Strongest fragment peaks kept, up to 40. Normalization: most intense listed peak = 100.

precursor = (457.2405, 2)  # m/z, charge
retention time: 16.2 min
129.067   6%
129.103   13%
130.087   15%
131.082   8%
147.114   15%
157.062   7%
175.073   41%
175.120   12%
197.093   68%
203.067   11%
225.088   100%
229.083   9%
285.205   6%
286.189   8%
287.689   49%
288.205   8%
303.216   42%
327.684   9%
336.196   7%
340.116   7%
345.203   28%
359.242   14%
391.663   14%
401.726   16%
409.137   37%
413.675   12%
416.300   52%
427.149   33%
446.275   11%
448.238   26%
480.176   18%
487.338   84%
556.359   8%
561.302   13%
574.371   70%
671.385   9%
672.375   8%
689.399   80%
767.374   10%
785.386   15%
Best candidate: SSTEALRK with a sodium ion in place of a proton (+21.982 Da) (unlocalised)
ID confidence: 0.90
Protein's organism: Trichoplusia ni
Fragment ions: 129.103 y1-H2O+, 130.087 y1-NH3+, 147.114 y1+, 157.062 b2-H2O+, 175.073 b2+, 285.205 y2-H2O+, 286.189 y2-NH3+, 303.216 y2+, 340.116 int STE[Cation:Na], 409.137 b4-H2O+, 416.300 y3+, 427.149 b4+, 448.238 parent-H2O++, 480.176 b5-H2O+, 487.338 y4+, 767.374 b7+

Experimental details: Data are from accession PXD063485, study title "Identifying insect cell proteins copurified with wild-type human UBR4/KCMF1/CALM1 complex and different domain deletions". The material is from Trichoplusia ni. Experimental condition: strain: High Five cells; material: purified recombinant human UBR4/KCMF1/CALM1 complex with copurified insect proteins; extract: HisTrap affinity and size-exclusion purification. Proteins were cut into peptides with trypsin. Measured on Orbitrap Exploris 480 (HCD).